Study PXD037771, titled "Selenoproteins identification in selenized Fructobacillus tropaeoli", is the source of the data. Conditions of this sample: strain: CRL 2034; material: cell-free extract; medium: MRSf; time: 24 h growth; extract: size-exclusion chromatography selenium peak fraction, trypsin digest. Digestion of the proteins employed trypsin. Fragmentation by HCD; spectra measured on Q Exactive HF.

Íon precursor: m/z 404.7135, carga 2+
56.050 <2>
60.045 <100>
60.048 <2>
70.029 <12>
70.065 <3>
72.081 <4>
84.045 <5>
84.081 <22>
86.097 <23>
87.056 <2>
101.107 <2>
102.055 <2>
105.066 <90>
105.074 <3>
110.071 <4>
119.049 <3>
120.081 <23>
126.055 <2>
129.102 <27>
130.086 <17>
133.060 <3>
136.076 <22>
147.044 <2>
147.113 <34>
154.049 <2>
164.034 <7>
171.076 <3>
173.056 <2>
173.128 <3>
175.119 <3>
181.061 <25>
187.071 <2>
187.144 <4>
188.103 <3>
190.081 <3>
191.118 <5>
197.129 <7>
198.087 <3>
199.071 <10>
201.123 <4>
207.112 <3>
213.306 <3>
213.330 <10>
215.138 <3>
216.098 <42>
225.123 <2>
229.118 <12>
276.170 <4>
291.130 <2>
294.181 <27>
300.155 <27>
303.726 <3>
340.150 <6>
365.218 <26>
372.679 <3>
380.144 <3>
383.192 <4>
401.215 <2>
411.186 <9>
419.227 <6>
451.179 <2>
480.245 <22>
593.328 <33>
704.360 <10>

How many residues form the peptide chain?
7 residues long.

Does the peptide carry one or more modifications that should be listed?
No modifications to list.

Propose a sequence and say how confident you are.
SQLDAFK [0.99]

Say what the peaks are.
- 147.11: y1 +K
- 294.18: y2 +F
- 365.22: y3 +A
- 480.25: y4 +D
- 593.33: y5 +L
- 216.10: b2 +SQ
- 129.10: y1-H2O
- 130.09: y1-NH3
- 276.17: y2-H2O
- 704.36: y6-NH3
- 198.09: b2-H2O
- 199.07: b2-NH3
- 60.05: a1
- 188.10: a2
- 187.07: internal DA
- 201.12: internal LD-CO
- 229.12: internal LD
- 300.16: internal LDA
- 84.05: immonium Q-NH3
- 84.08: immonium K-NH3
- 86.10: immonium L/I
- 101.11: immonium K
- 120.08: immonium F

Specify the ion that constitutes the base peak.
The ion observed at m/z 60.045 is a1. It represents the first residue (S), charge 1+, minus CO.

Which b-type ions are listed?
b2.

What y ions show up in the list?
y1, y2, y3, y4 and y5.